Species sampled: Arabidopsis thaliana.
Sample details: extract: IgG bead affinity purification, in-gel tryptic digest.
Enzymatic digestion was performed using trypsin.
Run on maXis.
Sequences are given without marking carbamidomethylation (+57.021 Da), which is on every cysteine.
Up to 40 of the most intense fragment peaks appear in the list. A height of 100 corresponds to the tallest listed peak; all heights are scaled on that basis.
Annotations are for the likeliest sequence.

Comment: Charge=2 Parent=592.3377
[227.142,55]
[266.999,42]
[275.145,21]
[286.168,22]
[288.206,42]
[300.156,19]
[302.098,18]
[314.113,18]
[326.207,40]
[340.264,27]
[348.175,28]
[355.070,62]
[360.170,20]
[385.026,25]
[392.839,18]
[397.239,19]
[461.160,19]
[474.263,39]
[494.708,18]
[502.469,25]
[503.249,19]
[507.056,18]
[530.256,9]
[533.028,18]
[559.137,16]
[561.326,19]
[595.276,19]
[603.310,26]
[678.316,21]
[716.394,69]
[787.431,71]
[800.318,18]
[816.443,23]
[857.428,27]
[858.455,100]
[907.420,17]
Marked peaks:
mz,ion
227.14,b2
288.21,y2
300.16,internal ADL
326.21,b3
397.24,b4
474.26,y4
603.31,y5
716.39,y6
787.43,y7
858.46,y8
ID: [Acetyl]-ALVAALEADLR
Probability: 99%
Next best: none in contention
Formula: C52H90N14O17
Theoretical neutral mass: 1182.6608 Da
Mass error: +0.0 ppm
Intensity explained: 45%
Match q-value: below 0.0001
Neutral mass: 1182.661 Da
Order not fixed by the main ion series: A1-L2, A8-D9, L10-R11